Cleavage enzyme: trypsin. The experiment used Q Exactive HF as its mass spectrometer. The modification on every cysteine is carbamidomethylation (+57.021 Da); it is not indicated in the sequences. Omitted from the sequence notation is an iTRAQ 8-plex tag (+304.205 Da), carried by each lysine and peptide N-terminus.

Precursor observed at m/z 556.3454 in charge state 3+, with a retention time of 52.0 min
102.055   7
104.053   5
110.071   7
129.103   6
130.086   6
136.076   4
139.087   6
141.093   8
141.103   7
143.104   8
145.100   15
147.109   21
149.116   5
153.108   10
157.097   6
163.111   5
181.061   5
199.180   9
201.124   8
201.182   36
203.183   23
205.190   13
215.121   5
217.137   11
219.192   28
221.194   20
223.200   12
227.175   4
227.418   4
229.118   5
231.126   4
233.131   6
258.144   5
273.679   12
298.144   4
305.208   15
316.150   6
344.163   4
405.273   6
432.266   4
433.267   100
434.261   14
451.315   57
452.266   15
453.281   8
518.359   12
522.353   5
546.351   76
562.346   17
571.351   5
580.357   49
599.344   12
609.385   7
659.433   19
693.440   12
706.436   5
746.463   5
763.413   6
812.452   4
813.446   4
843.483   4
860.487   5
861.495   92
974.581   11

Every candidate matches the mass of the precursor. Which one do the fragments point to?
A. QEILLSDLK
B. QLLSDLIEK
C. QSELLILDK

Select B (QLLSDLIEK). The counts of b and y ions that match are 2 for A, 9 for B and 2 for C.

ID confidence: 99%
Assignments:
E immonium 102.06
internal LL-CO 199.18
internal LS 201.12
internal LL 227.18
internal DL 229.12
cleaved tag 305.21
internal LSD 316.15
a1 405.27
b1 433.27
y1 451.32
y5-H2O++ 452.27
a2 518.36
b2 546.35
y2-H2O 562.35
y2 580.36
b3 659.43
y3 693.44
b4 746.46
b5-H2O 843.48
b5 861.50
b6 974.58